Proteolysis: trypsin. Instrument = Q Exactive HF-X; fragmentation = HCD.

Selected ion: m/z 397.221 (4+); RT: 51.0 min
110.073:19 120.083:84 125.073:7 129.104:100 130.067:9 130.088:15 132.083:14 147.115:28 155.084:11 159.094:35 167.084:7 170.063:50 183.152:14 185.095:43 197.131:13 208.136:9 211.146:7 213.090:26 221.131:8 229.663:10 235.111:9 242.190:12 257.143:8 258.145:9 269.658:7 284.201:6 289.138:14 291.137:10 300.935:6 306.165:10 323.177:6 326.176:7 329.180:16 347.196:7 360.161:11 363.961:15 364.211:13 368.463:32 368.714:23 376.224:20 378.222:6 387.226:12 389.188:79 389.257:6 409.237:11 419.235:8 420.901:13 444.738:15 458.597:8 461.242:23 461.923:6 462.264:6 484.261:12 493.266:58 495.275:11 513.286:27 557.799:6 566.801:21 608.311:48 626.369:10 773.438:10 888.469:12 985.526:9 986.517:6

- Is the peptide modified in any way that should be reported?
  Negative.

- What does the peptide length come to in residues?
  It contains 13 residues.

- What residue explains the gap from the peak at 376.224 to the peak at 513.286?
  Observed 137.062, residue mass 137.059, matched to histidine (H).

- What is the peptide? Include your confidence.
  DPLKFPDFIHTQK (confidence 0.99)

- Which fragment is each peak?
  y1: 147.115
y3: 376.224
y4: 513.286
y4(2+): 257.143
y5: 626.369
y6: 773.438
y6(2+): 387.226
y7: 888.469
y7(2+): 444.738
y8: 985.526
y8(2+): 493.266
y8(3+): 329.180
y9(2+): 566.801
y10(3+): 420.901
y11(3+): 458.597
y12(4+): 368.463
b2: 213.090
b3: 326.176
y1-H2O: 129.104
y1-NH3: 130.088
y2-NH3: 258.145
y4-H2O: 495.275
y6-H2O(2+): 378.222
y8-H2O(2+): 484.261
y9-H2O(2+): 557.799
a2: 185.095
int PL-CO: 183.152
int PL: 211.146
int LK: 242.190
int FPD: 360.161
int LKF: 389.257
imm H: 110.073
imm F: 120.083
y12(4+)+i: 368.714